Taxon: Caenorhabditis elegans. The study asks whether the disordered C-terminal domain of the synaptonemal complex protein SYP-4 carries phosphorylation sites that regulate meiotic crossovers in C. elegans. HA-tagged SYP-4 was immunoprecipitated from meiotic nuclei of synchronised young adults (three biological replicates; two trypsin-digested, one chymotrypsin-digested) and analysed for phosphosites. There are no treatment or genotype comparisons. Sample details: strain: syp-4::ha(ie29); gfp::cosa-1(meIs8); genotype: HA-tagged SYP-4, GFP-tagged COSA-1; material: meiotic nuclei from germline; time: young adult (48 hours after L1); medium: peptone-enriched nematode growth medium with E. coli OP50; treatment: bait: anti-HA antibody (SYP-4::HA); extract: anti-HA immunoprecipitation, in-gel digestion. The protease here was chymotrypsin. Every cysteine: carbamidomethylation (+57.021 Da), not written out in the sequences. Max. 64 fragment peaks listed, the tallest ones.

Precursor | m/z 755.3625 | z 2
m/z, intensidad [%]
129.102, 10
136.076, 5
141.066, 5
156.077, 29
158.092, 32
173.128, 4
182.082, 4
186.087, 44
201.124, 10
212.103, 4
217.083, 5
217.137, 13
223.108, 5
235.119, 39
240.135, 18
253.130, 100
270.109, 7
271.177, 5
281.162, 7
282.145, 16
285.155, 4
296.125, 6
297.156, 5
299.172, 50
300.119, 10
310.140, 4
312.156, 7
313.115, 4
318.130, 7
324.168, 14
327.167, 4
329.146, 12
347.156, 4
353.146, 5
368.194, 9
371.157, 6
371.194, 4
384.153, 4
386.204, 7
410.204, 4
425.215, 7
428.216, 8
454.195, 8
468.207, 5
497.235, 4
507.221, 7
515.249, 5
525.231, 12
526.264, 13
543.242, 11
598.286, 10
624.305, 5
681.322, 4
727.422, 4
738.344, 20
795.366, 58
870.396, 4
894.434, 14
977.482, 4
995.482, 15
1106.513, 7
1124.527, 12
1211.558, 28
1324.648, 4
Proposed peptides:
  NALSETVGPDTTAPH - 99%
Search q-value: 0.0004 | Protein match: Small ribosomal subunit protein mS39 (let-630, Q9N584) | Species: Caenorhabditis elegans | Neutral mass: 1508.710 Da | Specificity: one end was not made by the enzyme | Residues the ladder does not order: N1-A2, P9-D10
Peak identities: y2 (253.130); y8 (795.366); b3 (299.172); b2 (186.087); y2-H2O (235.119); a2 (158.092); y1 (156.077); y12 (1211.558); y7 (738.344); b3-NH3 (282.145); y10 (995.482); y9 (894.434); y3 (324.168); y5 (526.264); y11 (1124.527); int LS (201.124); b6-H2O (598.286); int SET-H2O (300.119); b4-H2O (368.194); b3-H2O (281.162); int GPD (270.109); y4 (425.215); int SET (318.130); b4 (386.204); y11-H2O (1106.513); int GPDT (371.157); b5 (515.249); int SE (217.083); a3 (271.177); y13 (1324.648); int LS-CO (173.128); b5-H2O (497.235); int TTAP (371.194)